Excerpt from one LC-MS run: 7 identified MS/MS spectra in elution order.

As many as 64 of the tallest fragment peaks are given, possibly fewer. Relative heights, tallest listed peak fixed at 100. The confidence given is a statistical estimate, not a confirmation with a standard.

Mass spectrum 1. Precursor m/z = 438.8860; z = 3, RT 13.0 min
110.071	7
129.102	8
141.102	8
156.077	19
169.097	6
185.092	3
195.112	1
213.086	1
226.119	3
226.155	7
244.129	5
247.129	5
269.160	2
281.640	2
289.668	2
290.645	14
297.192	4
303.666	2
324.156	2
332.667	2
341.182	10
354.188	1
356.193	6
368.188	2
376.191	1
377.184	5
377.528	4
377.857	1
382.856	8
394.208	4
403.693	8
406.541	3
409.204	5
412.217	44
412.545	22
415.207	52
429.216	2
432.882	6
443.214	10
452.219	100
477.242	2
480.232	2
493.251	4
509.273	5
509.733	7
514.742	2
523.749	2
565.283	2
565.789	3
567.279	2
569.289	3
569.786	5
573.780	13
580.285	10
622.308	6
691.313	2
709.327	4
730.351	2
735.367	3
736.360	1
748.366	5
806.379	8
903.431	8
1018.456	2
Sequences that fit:
* APKDPPESHSLH (confidence 99%)
Labelled peaks: Imm-H at 110.071, a2 at 141.102, y1 at 156.077, b2 at 169.097, internal-DP-CO at 185.092, internal-PP at 195.112, internal-DP at 213.086, internal-PK at 226.155, internal-KD at 244.129, y4(2+) at 247.129, y2 at 269.160, y5-H2O(2+) at 281.640, y5(2+) at 290.645, b3 at 297.192, b6(2+) at 303.666, internal-PPE at 324.156, internal-PKD at 341.182, y3 at 356.193, b7(2+) at 368.188, y10(3+) at 382.856, b4-H2O at 394.208, y7(2+) at 403.693, b4 at 412.217, y11(3+) at 415.207, prec-H2O(3+) at 432.882, y8-H2O(2+) at 443.214, y8(2+) at 452.219, b9(2+) at 480.232, y4 at 493.251, b5 at 509.273, y9(2+) at 509.733, b10-H2O(2+) at 514.742, b10(2+) at 523.749, y10(2+) at 573.780, y5 at 580.285, y11(2+) at 622.308, y6-H2O at 691.313, y6 at 709.327, b7 at 735.367, y7 at 806.379, y8 at 903.431, y9 at 1018.456

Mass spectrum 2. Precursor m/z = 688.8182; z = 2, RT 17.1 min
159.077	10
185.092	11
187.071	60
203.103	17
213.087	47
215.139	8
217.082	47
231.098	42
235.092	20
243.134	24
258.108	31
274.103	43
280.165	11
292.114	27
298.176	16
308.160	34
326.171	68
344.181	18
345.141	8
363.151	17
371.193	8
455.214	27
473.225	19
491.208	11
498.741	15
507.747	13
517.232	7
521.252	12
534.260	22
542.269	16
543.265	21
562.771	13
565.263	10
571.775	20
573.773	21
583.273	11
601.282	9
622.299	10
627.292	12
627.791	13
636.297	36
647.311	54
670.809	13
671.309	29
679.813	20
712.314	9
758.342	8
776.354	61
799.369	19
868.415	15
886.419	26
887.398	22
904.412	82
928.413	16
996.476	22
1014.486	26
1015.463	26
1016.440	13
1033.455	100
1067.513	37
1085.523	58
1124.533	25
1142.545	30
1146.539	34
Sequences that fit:
* ETIEQERQAGES (confidence 99%)
Labelled peaks: internal-GE-CO at 159.077, internal-GE at 187.071, a2 at 203.103, b2-H2O at 213.087, internal-TI at 215.139, y2-H2O at 217.082, b2 at 231.098, y2 at 235.092, internal-IE at 243.134, internal-EQ at 258.108, y3-H2O at 274.103, y3 at 292.114, b3-H2O at 326.171, b3 at 344.181, y4-H2O at 345.141, y4 at 363.151, internal-IEQ at 371.193, b4-H2O at 455.214, b4 at 473.225, y5 at 491.208, b8-H2O(2+) at 498.741, b8(2+) at 507.747, y9(2+) at 517.232, b9-H2O(2+) at 534.260, internal-QERQ at 542.269, b9(2+) at 543.265, b10-H2O(2+) at 562.771, y10-NH3(2+) at 565.263, b10(2+) at 571.775, y10(2+) at 573.773, b5-H2O at 583.273, b5 at 601.282, b11-H2O(2+) at 627.292, b11-H2O(2+) isotope at 627.791, b11(2+) at 636.297, y6 at 647.311, prec-H2O(2+) at 679.813, b6-H2O at 712.314, y7-H2O at 758.342, y7 at 776.354, b7-H2O at 868.415, b7 at 886.419, y8 at 904.412, b8-H2O at 996.476, b8 at 1014.486, y9 at 1033.455, b9-H2O at 1067.513, b9 at 1085.523, b10-H2O at 1124.533, b10 at 1142.545, y10 at 1146.539

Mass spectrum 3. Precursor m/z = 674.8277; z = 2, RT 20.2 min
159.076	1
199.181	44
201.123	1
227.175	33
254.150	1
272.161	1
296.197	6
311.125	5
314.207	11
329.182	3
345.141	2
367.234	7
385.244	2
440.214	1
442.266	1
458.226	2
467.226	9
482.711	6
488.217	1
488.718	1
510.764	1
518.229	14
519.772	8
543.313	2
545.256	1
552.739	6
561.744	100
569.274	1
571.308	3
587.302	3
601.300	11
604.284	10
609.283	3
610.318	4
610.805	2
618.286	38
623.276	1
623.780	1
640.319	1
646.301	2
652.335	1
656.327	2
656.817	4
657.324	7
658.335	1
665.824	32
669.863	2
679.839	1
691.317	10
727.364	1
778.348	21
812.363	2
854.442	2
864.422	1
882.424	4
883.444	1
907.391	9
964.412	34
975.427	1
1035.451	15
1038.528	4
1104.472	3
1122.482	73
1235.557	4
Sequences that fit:
* ILSAGESSHRYE (confidence 99%)
Labelled peaks: internal-SA at 159.076, a2 at 199.181, internal-LS at 201.123, b2 at 227.175, internal-LSA-H2O at 254.150, internal-LSA at 272.161, b3-H2O at 296.197, y2 at 311.125, b3 at 314.207, internal-LSAG at 329.182, internal-SAGE at 345.141, b4-H2O at 367.234, b4 at 385.244, b5 at 442.266, y3 at 467.226, y8(2+) at 482.711, b10-H2O(2+) at 510.764, y9(2+) at 518.229, b10(2+) at 519.772, a6 at 543.313, y10-H2O(2+) at 552.739, y10(2+) at 561.744, b6 at 571.308, b11(2+) at 601.300, y4 at 604.284, y11-H2O(2+) at 609.283, y11(2+) at 618.286, b7 at 658.335, prec-H2O(2+) at 665.824, y5 at 691.317, b8-H2O at 727.364, y6 at 778.348, a9 at 854.442, b9-H2O at 864.422, b9 at 882.424, y7 at 907.391, y8 at 964.412, y9 at 1035.451, b10 at 1038.528, y10-H2O at 1104.472, y10 at 1122.482, y11 at 1235.557

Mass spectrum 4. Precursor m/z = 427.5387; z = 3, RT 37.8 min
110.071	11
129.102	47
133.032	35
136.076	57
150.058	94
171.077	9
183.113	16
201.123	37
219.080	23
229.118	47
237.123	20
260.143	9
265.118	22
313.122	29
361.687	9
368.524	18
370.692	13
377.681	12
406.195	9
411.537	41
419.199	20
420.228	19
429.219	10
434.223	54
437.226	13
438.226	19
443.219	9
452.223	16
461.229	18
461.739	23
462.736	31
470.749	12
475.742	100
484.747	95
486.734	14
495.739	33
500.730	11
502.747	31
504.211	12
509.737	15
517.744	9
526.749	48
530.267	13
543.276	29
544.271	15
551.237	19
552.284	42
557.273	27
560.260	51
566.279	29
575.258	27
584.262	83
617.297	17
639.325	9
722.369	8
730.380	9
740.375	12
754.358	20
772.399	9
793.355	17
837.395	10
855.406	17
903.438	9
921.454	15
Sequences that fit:
* LDMKEIHTYM (confidence 99%)
Labelled peaks: Imm-H at 110.071, Imm-Y at 136.076, y1 at 150.058, a2 at 201.123, b2 at 229.118, internal-TY-CO at 237.123, internal-MK at 260.143, internal-TY at 265.118, y2 at 313.122, b7(2+) at 434.223, y7-H2O(2+) at 452.223, y7(2+) at 461.229, b8-H2O(2+) at 475.742, b8(2+) at 484.747, internal-DMKE at 504.211, y8-H2O(2+) at 517.744, y8(2+) at 526.749, b9-H2O(2+) at 557.273, b9(2+) at 566.279, y9-H2O(2+) at 575.258, y9(2+) at 584.262, b5 at 617.297, b6 at 730.380, y6 at 793.355, y7-H2O at 903.438, y7 at 921.454

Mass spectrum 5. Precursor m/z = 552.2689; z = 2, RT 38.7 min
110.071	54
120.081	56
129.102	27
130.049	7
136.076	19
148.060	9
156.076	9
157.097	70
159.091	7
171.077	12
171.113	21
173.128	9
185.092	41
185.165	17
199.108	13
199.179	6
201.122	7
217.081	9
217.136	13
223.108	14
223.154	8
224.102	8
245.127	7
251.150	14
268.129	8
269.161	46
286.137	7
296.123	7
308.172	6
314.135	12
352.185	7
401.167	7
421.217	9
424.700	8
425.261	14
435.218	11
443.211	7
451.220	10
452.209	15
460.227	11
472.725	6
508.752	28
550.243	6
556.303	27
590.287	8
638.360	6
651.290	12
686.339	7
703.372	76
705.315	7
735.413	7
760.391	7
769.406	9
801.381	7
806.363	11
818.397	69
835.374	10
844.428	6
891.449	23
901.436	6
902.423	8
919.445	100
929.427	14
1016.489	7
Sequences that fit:
* SPTDFMRHL (confidence 99%)
Labelled peaks: Imm-H at 110.071, Imm-F at 120.081, a2 at 157.097, internal-PT-CO at 171.113, b2 at 185.092, internal-PT at 199.108, internal-TD at 217.081, y2-H2O at 251.150, b3-H2O at 268.129, y2 at 269.161, b3 at 286.137, internal-PTD-H2O at 296.123, internal-PTD at 314.135, y5(2+) at 352.185, b4 at 401.167, y3 at 425.261, internal-FMR at 435.218, y7-H2O(2+) at 451.220, y7(2+) at 460.227, y8(2+) at 508.752, internal-DFMR at 550.243, y4 at 556.303, y5-NH3 at 686.339, y5 at 703.372, y6 at 818.397, b7 at 835.374, y7-H2O at 901.436, y7-NH3 at 902.423, y7 at 919.445, y8 at 1016.489

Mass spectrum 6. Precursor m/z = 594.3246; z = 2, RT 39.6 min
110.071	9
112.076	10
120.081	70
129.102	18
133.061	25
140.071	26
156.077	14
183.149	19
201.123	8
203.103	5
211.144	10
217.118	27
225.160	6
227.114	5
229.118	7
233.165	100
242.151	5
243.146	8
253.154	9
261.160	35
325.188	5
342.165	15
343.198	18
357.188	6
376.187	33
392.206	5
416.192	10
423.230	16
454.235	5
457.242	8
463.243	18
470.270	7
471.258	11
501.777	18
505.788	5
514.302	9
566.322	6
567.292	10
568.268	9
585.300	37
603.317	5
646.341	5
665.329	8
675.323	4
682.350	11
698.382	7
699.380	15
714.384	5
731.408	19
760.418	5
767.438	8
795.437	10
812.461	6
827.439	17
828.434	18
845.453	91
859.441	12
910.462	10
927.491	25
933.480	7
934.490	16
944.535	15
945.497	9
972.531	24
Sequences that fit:
* FLDLNKNPIN (confidence 99%)
Labelled peaks: Imm-F at 120.081, y1 at 133.061, internal-PI-CO at 183.149, internal-PI at 211.144, y2-NH3 at 229.118, a2 at 233.165, internal-NK at 243.146, b2 at 261.160, y3-H2O at 325.188, y3 at 343.198, internal-NKN at 357.188, b3 at 376.187, b7(2+) at 423.230, y4 at 457.242, b8-NH3(2+) at 463.243, internal-LNKN at 470.270, b4-H2O at 471.258, b5-H2O at 585.300, b5 at 603.317, y6-NH3 at 682.350, y6 at 699.380, b6-NH3 at 714.384, b6 at 731.408, y7-NH3 at 795.437, y7 at 812.461, b7-H2O at 827.439, b7-NH3 at 828.434, b7 at 845.453, y8-NH3 at 910.462, y8 at 927.491

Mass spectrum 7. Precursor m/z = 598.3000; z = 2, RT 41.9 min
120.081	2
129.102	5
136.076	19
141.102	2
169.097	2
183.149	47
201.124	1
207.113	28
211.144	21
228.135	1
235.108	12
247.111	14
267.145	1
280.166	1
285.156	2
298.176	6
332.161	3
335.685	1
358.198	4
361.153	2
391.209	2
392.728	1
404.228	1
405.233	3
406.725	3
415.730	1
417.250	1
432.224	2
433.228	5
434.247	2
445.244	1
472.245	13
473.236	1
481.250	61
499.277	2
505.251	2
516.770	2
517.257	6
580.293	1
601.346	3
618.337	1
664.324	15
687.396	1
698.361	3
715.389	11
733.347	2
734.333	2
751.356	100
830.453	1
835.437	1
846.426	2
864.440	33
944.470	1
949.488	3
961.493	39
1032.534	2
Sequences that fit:
* YAPLSFRNPM (confidence 99%)
Labelled peaks: Imm-F at 120.081, Imm-Y at 136.076, internal-AP-CO at 141.102, internal-AP at 169.097, internal-PL-CO at 183.149, internal-LS at 201.124, a2 at 207.113, internal-PL at 211.144, b2 at 235.108, y2 at 247.111, internal-PLS-H2O at 280.166, internal-PLS at 298.176, b3 at 332.161, y3 at 361.153, internal-SFR at 391.209, a4 at 417.250, b4 at 445.244, y8-H2O(2+) at 472.245, y8(2+) at 481.250, internal-SFRN at 505.251, y9(2+) at 516.770, y4 at 517.257, internal-PLSFR at 601.346, y5 at 664.324, internal-PLSFRN at 715.389, y6-H2O at 733.347, y6-NH3 at 734.333, y6 at 751.356, y7-H2O at 846.426, y7 at 864.440, y8-NH3 at 944.470, b8 at 949.488, y8 at 961.493, y9 at 1032.534

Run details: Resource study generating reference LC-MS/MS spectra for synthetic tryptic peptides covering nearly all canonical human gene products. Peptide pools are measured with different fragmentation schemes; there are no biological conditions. The sample: run type: standard. Fragmentation: HCD. Source: synthetic peptides.